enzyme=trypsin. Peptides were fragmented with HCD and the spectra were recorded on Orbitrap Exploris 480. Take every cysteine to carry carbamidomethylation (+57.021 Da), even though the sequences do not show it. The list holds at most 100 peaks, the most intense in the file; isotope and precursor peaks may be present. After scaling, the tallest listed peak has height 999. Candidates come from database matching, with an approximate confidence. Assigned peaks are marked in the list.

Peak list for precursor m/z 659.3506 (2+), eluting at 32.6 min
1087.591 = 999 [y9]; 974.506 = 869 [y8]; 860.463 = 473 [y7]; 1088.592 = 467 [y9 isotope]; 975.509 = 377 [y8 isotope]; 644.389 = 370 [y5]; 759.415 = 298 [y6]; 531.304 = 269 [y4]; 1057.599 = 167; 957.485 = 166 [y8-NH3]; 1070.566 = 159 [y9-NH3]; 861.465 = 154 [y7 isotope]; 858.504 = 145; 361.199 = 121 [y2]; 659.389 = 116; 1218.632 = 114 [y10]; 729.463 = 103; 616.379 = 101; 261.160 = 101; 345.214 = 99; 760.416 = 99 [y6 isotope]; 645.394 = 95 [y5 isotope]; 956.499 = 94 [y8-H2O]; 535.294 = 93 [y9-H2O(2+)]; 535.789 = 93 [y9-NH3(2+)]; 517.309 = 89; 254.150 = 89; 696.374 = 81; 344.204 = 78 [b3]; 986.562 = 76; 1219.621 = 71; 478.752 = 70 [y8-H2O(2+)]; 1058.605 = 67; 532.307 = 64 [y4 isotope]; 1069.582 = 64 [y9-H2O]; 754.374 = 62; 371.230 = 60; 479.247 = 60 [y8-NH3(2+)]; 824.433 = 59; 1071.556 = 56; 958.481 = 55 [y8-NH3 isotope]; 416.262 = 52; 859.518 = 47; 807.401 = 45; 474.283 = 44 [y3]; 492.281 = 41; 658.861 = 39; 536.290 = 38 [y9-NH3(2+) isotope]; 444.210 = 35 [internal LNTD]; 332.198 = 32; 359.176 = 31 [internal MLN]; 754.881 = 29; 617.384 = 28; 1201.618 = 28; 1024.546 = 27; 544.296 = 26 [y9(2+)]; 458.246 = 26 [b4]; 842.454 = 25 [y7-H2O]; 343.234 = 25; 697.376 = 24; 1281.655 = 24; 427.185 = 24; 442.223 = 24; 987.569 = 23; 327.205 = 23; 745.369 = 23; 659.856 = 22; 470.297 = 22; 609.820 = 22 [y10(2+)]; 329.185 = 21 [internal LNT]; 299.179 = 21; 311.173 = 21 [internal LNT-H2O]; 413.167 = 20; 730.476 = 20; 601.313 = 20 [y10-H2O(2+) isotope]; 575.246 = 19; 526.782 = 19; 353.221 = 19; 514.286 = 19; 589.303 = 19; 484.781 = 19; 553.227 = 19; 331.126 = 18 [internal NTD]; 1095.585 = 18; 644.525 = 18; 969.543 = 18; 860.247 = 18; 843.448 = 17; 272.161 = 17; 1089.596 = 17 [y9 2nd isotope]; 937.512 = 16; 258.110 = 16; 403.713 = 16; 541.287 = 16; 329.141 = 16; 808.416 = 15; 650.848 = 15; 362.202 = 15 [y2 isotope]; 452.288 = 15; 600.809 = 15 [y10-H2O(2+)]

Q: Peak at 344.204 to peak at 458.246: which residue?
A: It works out to 114.042, which fits asparagine (N) (residue mass 114.043).

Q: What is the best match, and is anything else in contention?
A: VMLNTDLGLWR, firm, 99%
Looks chimeric with: ATVVVPEGEASIQGFFPTK/3 at m/z 659.68, with b3 (272.161), y3 (345.214), b4 (371.230), b5 (470.297), y4 (492.281), y6 (696.374), y7 (824.433), y8 (937.512), y9 (1024.546), y10 (1095.585), y12 (1281.655)